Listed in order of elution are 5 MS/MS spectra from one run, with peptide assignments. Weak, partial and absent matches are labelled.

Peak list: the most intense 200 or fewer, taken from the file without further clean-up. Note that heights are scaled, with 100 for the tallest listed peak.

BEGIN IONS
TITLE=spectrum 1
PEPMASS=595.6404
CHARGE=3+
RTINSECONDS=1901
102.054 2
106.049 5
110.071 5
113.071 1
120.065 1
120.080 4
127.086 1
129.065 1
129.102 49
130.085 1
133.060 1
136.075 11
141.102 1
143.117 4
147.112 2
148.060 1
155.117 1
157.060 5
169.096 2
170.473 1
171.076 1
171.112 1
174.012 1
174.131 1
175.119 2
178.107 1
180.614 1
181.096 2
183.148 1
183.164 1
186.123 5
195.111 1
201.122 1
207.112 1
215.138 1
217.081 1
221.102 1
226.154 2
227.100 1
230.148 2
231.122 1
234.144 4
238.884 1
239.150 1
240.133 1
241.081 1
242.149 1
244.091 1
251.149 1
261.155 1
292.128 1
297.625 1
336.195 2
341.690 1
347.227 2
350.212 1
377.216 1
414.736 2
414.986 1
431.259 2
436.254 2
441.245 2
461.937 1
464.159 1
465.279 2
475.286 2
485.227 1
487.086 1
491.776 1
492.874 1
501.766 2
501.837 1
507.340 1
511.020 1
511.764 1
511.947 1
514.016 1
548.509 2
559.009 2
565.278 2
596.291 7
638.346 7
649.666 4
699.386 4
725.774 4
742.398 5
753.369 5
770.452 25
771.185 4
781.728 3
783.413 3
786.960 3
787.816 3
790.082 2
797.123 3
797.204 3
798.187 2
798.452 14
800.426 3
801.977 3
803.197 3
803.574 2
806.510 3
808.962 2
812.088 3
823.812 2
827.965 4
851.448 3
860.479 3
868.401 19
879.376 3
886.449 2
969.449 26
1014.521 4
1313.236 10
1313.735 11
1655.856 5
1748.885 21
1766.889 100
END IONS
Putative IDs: {"EPKKYAVTDDYQLSK": 0.99}
Annotation:
102.054	a1+
129.102	y1-H2O+
130.085	y1-NH3+
136.075	imm Y
147.112	y1+
169.096	b3-H2O++
227.100	b2+
234.144	y2+
242.149	b4++
347.227	y3+
465.279	b4-H2O+
475.286	y4+
485.227	y8++
565.278	b10-H2O++
638.346	y5+
699.386	b6-H2O+
753.369	y6+
798.452	b7-H2O+
868.401	y7+
969.449	y8+
1014.521	b9-H2O+
1655.856	y14+

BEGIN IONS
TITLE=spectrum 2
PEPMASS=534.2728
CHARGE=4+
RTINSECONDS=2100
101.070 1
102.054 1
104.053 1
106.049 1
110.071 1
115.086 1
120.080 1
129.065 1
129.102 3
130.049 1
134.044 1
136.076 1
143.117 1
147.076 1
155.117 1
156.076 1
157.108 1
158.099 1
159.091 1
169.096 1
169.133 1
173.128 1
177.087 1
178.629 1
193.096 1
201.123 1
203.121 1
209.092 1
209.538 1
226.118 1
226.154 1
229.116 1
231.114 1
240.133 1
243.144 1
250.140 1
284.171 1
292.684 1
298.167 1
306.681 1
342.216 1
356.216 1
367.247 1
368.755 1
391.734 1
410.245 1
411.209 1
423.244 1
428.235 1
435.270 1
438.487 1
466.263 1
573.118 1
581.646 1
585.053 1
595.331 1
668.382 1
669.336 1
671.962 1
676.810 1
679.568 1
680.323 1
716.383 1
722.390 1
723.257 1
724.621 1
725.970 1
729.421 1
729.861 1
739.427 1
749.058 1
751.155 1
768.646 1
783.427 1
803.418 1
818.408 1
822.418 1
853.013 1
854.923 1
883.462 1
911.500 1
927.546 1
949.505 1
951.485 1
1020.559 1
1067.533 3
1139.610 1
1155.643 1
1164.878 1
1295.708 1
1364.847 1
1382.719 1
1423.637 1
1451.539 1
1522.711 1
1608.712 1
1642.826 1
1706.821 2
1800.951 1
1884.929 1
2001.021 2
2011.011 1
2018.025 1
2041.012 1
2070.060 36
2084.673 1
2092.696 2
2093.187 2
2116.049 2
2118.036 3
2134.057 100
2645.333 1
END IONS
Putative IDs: {"RRDAIVAELDREM(ox)SRSVD": 0.60}
Annotation:
102.054	imm E
104.053	imm M
134.044	y1+
157.108	b2++
250.140	b4++
298.167	b5-NH3++
306.681	b5++
356.216	b6++
391.734	b7++
411.209	b3-NH3+
428.235	b3+
595.331	b5-NH3+
676.810	y11++
818.408	y14++
911.500	b8+
951.485	b16++
1067.533	prec++
1139.610	b10+
1295.708	b11+
1423.637	y12+
1522.711	y13+
1642.826	y15-CH4SO+
1706.821	y15+
1884.929	b16-NH3+
2001.021	b17+
2134.057	prec+

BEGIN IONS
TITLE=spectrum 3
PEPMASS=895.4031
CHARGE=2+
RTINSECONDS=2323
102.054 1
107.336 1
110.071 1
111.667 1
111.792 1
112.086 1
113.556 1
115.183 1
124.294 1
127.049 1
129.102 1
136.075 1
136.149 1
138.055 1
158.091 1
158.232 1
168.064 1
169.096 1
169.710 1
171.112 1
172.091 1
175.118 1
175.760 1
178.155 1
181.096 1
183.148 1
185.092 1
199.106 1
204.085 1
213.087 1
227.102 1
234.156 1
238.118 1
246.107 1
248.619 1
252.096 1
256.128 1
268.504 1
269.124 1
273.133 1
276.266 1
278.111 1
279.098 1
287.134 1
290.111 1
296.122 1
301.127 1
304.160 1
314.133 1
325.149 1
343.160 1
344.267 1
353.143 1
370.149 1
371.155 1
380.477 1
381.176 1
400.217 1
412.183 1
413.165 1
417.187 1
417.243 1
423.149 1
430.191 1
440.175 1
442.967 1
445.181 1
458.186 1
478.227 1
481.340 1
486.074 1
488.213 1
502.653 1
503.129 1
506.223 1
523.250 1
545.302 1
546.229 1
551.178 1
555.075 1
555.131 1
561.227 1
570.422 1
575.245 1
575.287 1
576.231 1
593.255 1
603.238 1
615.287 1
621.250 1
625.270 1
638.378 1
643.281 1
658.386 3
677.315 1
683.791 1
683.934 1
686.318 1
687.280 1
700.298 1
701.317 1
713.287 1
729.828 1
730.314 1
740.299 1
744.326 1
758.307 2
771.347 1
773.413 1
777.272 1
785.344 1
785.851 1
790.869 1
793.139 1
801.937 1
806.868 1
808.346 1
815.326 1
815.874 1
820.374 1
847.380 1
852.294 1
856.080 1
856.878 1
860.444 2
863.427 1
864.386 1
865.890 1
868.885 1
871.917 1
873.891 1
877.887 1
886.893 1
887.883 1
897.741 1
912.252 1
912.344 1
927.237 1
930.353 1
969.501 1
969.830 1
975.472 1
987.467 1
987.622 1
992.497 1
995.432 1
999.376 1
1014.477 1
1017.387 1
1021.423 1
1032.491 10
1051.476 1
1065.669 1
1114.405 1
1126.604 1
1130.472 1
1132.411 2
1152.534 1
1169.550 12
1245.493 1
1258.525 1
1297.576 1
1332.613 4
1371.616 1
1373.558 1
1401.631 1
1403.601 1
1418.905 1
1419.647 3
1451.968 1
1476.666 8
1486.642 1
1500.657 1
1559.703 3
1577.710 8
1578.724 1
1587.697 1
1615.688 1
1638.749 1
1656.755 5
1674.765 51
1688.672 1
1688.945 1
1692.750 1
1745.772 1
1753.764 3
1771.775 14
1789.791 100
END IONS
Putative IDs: {"DPTGSYHGDSDLQLER": 0.99}
Annotation:
102.054	imm E
110.071	imm H
112.086	imm R-NH3
136.075	imm Y
158.091	y1-NH3+
171.112	internal PT-CO
175.118	y1+
181.096	internal PT-H2O
185.092	a2+
199.106	internal PT
213.087	b2+
238.118	internal PTG-H2O
246.107	internal TGS
256.128	internal PTG
273.133	internal YH-CO
287.134	y2-NH3+
296.122	b3-H2O+
301.127	internal YH
304.160	y2+
314.133	b3+
343.160	a4+
353.143	b4-H2O+
371.155	b4+
400.217	y3-NH3+
417.243	y3+
430.191	a5+
440.175	b5-H2O+
445.181	internal GSYH
458.186	b5+
506.223	internal PTGSY
545.302	y4+
593.255	a6+
603.238	b6-H2O+
621.250	b6+
643.281	internal PTGSYH
658.386	y5+
687.280	b13++
701.317	y12-H2O++
729.828	y13-H2O++
730.314	a7+
740.299	b7-H2O+
758.307	b7+
773.413	y6+
808.346	b15++
815.326	b8+
860.444	y7+
886.893	prec-NH3++
912.344	b9-H2O+
930.353	b9+
975.472	y8+
999.376	b10-H2O+
1014.477	y9-H2O+
1017.387	b10+
1032.491	y9+
1114.405	b11-H2O+
1132.411	b11+
1152.534	y10-NH3+
1169.550	y10+
1245.493	b12+
1332.613	y11+
1373.558	b13+
1401.631	y12-H2O+
1419.647	y12+
1476.666	y13+
1486.642	b14+
1559.703	y14-H2O+
1577.710	y14+
1578.724	y14+ M+1
1615.688	b15+
1656.755	y15-H2O+
1674.765	y15+
1789.791	prec+

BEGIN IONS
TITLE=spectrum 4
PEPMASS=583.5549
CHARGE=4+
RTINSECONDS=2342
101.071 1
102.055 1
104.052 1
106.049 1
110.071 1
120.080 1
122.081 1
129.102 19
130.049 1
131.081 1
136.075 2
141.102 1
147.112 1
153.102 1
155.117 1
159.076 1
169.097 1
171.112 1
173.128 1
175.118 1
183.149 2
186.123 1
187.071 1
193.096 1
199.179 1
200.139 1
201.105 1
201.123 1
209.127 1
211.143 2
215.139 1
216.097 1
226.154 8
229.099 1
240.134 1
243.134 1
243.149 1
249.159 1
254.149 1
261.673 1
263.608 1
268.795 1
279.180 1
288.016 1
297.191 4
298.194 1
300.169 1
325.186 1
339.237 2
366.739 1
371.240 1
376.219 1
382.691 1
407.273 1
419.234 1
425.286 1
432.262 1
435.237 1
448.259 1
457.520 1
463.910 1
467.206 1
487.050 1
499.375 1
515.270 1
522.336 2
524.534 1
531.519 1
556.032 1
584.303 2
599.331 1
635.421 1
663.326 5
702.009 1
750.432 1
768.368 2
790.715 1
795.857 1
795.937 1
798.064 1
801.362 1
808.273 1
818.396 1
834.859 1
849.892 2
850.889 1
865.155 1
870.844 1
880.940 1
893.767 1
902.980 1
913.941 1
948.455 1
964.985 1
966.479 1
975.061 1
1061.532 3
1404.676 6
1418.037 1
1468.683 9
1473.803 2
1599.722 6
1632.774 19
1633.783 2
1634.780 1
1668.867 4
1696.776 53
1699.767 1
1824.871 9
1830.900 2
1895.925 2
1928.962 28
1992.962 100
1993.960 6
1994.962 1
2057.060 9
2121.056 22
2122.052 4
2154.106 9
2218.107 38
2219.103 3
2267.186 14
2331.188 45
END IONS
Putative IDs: {"LPKPAKPMSQMRMATPM(ox)LMR": 0.50, "LPKPAKPMSQMRMATPMLM(ox)R": 0.35}
The fragments leave the site open.
Annotation, taking the likeliest candidate:
101.071	imm Q
104.052	imm M
141.102	internal PA-CO
169.097	internal PA
175.118	y1+
183.149	a2+
200.139	internal AK
201.105	internal PM-CO
211.143	b2+
216.097	internal SQ
226.154	internal PK
229.099	internal PM
297.191	internal KPA
298.194	internal KPA M+1
339.237	b3+
366.739	b7++
382.691	y6++
425.286	internal KPAK
432.262	b8++
522.336	internal PKPAK
599.331	y5-CH4SO+
635.421	b6+
663.326	y5+
948.455	y16++
1404.676	y12-CH4SO+
1468.683	y12+
1599.722	y13+
1632.774	y14-CH4SO+
1633.783	y14-CH4SO+ M+1
1634.780	y14-CH4SO+ M+2
1668.867	b15+
1696.776	y14+
1824.871	y15+
1928.962	y17-CH4SO+
1992.962	y17+
1993.960	y17+ M+1
1994.962	y17+ M+2
2057.060	y18-CH4SO+
2121.056	y18+
2122.052	y18+ M+1
2154.106	y19-CH4SO+
2218.107	y19+
2219.103	y19+ M+1
2331.188	prec+

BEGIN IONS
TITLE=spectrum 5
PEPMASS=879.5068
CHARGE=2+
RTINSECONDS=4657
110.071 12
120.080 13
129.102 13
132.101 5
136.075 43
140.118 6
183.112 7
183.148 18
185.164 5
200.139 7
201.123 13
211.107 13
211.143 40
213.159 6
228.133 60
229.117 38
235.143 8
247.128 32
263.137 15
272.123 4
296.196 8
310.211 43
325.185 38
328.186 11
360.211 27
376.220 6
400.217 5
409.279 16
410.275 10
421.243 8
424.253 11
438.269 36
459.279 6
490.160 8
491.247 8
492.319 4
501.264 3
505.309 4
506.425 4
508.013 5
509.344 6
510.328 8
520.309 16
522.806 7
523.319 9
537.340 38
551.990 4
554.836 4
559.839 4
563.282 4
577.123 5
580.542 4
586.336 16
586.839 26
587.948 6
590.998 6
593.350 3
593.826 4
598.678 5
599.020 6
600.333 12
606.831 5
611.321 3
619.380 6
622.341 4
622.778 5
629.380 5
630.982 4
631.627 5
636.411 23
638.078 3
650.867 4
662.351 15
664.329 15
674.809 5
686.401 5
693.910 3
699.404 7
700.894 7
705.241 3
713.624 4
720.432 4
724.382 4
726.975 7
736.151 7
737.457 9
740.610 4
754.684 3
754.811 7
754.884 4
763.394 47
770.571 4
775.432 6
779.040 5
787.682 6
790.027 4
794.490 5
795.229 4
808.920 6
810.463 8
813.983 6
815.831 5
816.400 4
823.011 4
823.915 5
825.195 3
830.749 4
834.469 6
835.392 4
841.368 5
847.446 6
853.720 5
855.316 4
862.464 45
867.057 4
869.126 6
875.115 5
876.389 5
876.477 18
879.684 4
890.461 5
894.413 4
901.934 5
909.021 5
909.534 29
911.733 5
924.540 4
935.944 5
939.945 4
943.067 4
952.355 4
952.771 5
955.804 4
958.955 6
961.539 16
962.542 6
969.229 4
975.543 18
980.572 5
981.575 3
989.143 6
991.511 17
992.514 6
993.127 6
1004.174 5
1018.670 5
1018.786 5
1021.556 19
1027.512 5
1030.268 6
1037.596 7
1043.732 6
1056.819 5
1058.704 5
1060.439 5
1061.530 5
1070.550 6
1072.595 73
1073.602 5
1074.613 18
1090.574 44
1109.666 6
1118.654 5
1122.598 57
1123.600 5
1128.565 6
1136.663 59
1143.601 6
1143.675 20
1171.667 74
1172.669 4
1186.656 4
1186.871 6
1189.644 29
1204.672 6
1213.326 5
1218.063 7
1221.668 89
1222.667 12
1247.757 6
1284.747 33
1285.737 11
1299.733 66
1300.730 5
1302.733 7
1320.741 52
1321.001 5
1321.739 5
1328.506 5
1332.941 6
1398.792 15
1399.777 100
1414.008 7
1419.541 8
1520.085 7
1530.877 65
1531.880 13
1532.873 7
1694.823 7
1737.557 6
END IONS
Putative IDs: {"INPLVVTKDGVYVLDL": 0.99}
Annotation:
132.101	y1+
136.075	imm Y
183.112	internal VT-H2O
183.148	internal PL-CO
185.164	internal LV-CO
200.139	a2+
201.123	internal VT
211.107	b2-NH3+
211.143	internal PL
213.159	internal LV
228.133	b2+
229.117	y2-H2O+
235.143	internal VY-CO
247.128	y2+
263.137	internal VY
272.123	internal DGV
310.211	internal PLV
325.185	b3+
328.186	internal VLD
360.211	y3+
376.220	internal YVL
400.217	internal KDGV
409.279	internal PLVV
410.275	a4+
421.243	b4-NH3+
424.253	internal NPLV
438.269	b4+
459.279	y4+
491.247	internal YVLD
509.344	a5+
510.328	internal PLVVT
520.309	b5-NH3+
537.340	b5+
619.380	b6-NH3+
622.341	y5+
636.411	b6+
720.432	b7-NH3+
737.457	b7+
980.572	b9+
981.575	b9+ M+1
1021.556	y9+
1037.596	b10+
1118.654	b11-H2O+
1122.598	y10+
1123.600	y10+ M+1
1136.663	b11+
1221.668	y11+
1222.667	y11+ M+1
1299.733	b12+
1300.730	b12+ M+1
1302.733	y12-H2O+
1320.741	y12+
1321.739	y12+ M+1
1398.792	b13+
1530.877	y14+
1531.880	y14+ M+1
1532.873	y14+ M+2

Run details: In terms of species, the sample is from Bos taurus. Immunopeptidomics of Theileria parva-infected bovine lymphocyte cell lines with defined BoLA genotypes, to identify parasite peptides presented by BoLA-I and BoLA-DR as candidate T-cell antigens. These runs hold BoLA-DR (ILA-21) eluted peptides from individual cell lines, split into pooled odd and even HPLC fractions. The peptides went into the measurement without being digested by a protease.